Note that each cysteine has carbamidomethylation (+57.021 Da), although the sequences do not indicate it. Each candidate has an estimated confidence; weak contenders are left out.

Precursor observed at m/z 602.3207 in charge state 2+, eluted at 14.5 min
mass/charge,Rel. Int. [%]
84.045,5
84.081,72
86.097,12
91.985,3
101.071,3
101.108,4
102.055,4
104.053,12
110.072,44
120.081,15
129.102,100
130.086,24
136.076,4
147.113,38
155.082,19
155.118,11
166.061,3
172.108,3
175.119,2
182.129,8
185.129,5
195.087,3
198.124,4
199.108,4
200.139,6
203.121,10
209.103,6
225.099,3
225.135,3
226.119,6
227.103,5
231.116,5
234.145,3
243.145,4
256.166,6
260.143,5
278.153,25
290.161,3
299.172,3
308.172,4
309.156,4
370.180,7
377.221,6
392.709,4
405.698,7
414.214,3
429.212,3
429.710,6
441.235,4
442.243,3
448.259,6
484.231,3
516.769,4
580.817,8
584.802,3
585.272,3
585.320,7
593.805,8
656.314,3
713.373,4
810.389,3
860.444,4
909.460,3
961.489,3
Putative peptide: [Carbamyl]-KATFQHAVMK (prob. 0.90)
Error: +3.2 ppm
Cleavages seen: 9 of 9
Observed mass: 1202.627 Da
Residues whose order the peaks leave open: none
Identified fragments: {"imm Q-NH3": 84.045, "imm K-NH3": 84.081, "imm Q": 101.071, "imm K": 101.108, "imm M": 104.053, "imm H": 110.072, "imm F": 120.081, "y1-H2O": 129.102, "y1-NH3": 130.086, "y1": 147.113, "b1": 172.108, "b2-H2O": 225.135, "b2-NH3": 226.119, "b2": 243.145, "y2-H2O": 260.143, "y2": 278.153, "internal-HAV": 308.172, "b6-NH3²⁺": 370.180, "y3": 377.221, "b7-NH3²⁺": 405.698, "b7²⁺": 414.214, "y4": 448.259, "internal-FQHA": 484.231, "y9²⁺": 516.769, "y5": 585.320, "precursor-NH3²⁺": 593.805, "y6": 713.373, "b7-NH3": 810.389, "y7": 860.444, "b8-NH3": 909.460, "y8": 961.489}

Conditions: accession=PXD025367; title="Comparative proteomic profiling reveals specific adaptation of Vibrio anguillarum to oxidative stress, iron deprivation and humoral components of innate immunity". The study examines how the fish pathogen Vibrio anguillarum adapts its proteome to conditions mimicking vibriosis: growth phase, oxidative stress, iron limitation and exposure to salmon serum (complement). Cell pellets and secretomes were profiled by label-free proteomics. Recorded for this sample: organism: Vibrio anguillarum. Cleaved with trypsin. The peptide ions were fragmented by HCD; the mass spectrometer was Q Exactive.